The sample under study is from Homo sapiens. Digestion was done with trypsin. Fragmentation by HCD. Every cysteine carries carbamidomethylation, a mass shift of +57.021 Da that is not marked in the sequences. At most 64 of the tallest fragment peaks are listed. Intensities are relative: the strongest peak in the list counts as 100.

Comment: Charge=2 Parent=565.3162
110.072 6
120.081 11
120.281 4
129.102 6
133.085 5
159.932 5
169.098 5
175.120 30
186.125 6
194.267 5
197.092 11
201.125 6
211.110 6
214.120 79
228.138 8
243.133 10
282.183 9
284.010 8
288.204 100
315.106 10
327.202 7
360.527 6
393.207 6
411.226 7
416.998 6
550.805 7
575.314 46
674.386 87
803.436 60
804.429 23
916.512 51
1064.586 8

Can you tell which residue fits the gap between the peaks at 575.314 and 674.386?
Gap: 99.072 | Match: valine (V) | Residue mass: 99.068

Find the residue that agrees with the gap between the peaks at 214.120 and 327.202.
A difference of 113.082 is observed; it matches leucine or isoleucine (L/I), residue mass 113.084.

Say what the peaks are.
175.12,y1 +R
288.20,y2 +I
575.31,y5 +TGE
674.39,y6 +V
803.44,y7 +E
916.51,y8 +L
214.12,b2 +VN
327.20,b3 +L
197.09,b2-NH3
186.13,a2
201.13,VT internal
243.13,LE internal

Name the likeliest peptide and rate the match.
VNLEVTGEIR (99%)

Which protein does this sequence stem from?
Arrestin domain-containing protein 3 (ARRDC3, Q96B67), residues 34 to 43.

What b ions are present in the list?
b2 and b3.